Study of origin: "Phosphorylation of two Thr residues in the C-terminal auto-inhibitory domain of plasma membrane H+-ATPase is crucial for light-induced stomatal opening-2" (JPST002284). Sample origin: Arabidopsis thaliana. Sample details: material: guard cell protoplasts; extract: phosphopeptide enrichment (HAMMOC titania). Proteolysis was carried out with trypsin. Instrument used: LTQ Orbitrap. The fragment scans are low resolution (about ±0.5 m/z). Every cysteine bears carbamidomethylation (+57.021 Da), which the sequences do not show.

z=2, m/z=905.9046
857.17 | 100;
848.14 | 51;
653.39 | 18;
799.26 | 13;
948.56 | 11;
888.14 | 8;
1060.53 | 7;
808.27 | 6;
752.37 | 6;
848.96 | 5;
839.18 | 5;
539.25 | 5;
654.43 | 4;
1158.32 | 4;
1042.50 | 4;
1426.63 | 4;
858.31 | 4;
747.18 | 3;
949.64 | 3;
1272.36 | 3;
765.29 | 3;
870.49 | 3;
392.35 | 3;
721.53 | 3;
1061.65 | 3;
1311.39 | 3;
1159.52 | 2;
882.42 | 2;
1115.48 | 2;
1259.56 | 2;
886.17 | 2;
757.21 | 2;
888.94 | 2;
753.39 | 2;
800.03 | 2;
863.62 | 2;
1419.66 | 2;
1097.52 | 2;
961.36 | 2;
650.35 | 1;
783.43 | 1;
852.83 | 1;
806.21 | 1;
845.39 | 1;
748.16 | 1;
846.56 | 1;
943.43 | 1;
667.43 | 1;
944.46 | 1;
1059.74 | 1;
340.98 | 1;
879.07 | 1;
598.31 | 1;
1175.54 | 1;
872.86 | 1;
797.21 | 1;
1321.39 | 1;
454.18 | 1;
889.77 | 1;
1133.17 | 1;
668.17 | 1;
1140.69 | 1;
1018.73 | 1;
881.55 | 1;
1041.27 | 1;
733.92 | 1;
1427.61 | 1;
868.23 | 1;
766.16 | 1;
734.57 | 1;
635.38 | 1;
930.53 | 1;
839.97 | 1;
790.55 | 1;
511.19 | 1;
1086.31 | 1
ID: LSALS(ph)GSS(ph)PVVNFGTSK (0.90); or LS(ph)ALSGSS(ph)PVVNFGTSK (0.05)
Same sequence; the site is what is uncertain.
Formula: C72H121N19O31P2; Explained intensity: 53%; Bond coverage: 8 of 16; Precursor neutral mass: 1809.795 Da; Order not shown by the fragments: L1-L4, G6-S7, P9-V10, G14-K17
Fragment assignments for the first candidate:
392.35 y4
454.18 b5-98
539.25 y5
598.31 b7-98
653.39 y6
654.43 y6 13C
721.53 y14-98^2
752.37 y7
753.39 y7 13C
765.29 b8-98
766.16 b8-98 13C
857.17 precursor-98^2
948.56 y9
949.64 y9 13C
1060.53 b11-98
1061.65 b11-98 13C
1115.48 y10
1158.32 b11
1259.56 y12
1272.36 b12
1426.63 y13
1427.61 y13 13C